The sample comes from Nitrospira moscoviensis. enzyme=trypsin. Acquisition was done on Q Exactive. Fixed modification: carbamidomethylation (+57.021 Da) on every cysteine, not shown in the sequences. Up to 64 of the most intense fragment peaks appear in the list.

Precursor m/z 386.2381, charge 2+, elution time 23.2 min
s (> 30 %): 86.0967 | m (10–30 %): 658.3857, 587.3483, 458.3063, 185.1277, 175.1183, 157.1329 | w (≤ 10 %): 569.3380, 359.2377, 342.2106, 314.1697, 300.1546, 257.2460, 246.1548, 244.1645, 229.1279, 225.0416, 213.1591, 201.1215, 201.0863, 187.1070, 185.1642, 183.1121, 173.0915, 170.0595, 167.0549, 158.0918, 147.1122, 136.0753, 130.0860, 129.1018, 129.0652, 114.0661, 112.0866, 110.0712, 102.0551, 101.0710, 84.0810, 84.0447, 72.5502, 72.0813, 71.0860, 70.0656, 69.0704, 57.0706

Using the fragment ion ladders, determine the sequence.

Neutral precursor mass: 770.462 Da, from m/z 386.2381 at charge 2+.

Reading the y ions from the C-terminus, with water plus a proton (19.018) as the start:
y1 175.1183: +156.1005 = R
y2 246.1548: +71.0365 = A
y3 359.2377: +113.0829 = L/I
y4 458.3063: +99.0686 = V
y5 587.3483: +129.0420 = E
y6 658.3857: +71.0374 = A
From the last y ion to the intact peptide (MH+): 113.08 = L/I

b ladder, read from the N-terminal end, beginning with a proton (1.007):
b2 185.1277: +184.1204 = a gap, perhaps A + L/I
b3 314.1697: +129.0420 = E

Peptide matched to the spectrum: IAEVLAR, computed mass 770.465 Da. Note that the steps do not separate L from I.

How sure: very high
Assignments: 72.08 = V immonium, 84.04 = E-H2O immonium, 86.10 = L/I immonium, 102.06 = E immonium, 112.09 = R-NH3 immonium, 157.13 = a2, 158.09 = y1-NH3, 173.09 = internal AE-CO, 175.12 = y1, 185.13 = b2, 185.16 = internal VL-CO, 201.09 = internal AE, 213.16 = internal VL, 229.13 = y2-NH3, 246.15 = y2, 300.15 = internal AEV, 314.17 = b3, 342.21 = y3-NH3, 359.24 = y3, 458.31 = y4, 569.34 = y5-H2O, 587.35 = y5, 658.39 = y6